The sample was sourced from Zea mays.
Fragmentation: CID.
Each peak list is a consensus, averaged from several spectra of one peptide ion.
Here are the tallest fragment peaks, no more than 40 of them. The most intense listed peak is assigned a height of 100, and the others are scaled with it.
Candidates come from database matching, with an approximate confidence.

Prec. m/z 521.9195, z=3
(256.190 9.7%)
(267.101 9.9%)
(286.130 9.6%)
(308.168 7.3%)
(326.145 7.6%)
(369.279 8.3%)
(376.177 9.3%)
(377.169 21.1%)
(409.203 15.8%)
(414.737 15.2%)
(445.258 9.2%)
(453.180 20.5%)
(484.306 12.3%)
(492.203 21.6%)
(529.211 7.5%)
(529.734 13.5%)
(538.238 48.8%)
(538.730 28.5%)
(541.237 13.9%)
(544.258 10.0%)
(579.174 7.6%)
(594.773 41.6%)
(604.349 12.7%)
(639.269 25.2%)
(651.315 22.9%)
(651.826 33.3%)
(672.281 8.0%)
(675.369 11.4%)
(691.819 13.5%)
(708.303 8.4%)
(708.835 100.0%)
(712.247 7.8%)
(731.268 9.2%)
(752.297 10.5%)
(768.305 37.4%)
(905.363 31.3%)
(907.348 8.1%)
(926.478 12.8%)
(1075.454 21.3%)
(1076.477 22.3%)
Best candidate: FDILGLHEFDSDR
Reliability: almost certain, 99%
Also possible: none in contention
Modifications: none
Intensity explained: 63%
Order not fixed by the main ion series: G5-L6, S11-R13
Marked peaks:
(256.190 9.7%) = unknown
(267.101 9.9%) = internal HE
(286.130 9.6%) = unknown
(308.168 7.3%) = internal GLH
(326.145 7.6%) = unknown
(369.279 8.3%) = unknown
(376.177 9.3%) = b3+
(377.169 21.1%) = y3+
(409.203 15.8%) = unknown
(414.737 15.2%) = unknown
(445.258 9.2%) = unknown
(453.180 20.5%) = y7++
(484.306 12.3%) = unknown
(492.203 21.6%) = y4+
(529.211 7.5%) = y9-H2O++
(529.734 13.5%) = y9-NH3++
(538.238 48.8%) = y9++
(538.730 28.5%) = unknown
(541.237 13.9%) = unknown
(544.258 10.0%) = unknown
(579.174 7.6%) = unknown
(594.773 41.6%) = y10++
(604.349 12.7%) = unknown
(639.269 25.2%) = y5+
(651.315 22.9%) = y11++
(651.826 33.3%) = y11++ 13C
(672.281 8.0%) = unknown
(675.369 11.4%) = unknown
(691.819 13.5%) = unknown
(708.303 8.4%) = unknown
(708.835 100.0%) = y12++
(712.247 7.8%) = unknown
(731.268 9.2%) = unknown
(752.297 10.5%) = unknown
(768.305 37.4%) = y6+
(905.363 31.3%) = y7+
(907.348 8.1%) = unknown
(926.478 12.8%) = unknown
(1075.454 21.3%) = y9+
(1076.477 22.3%) = unknown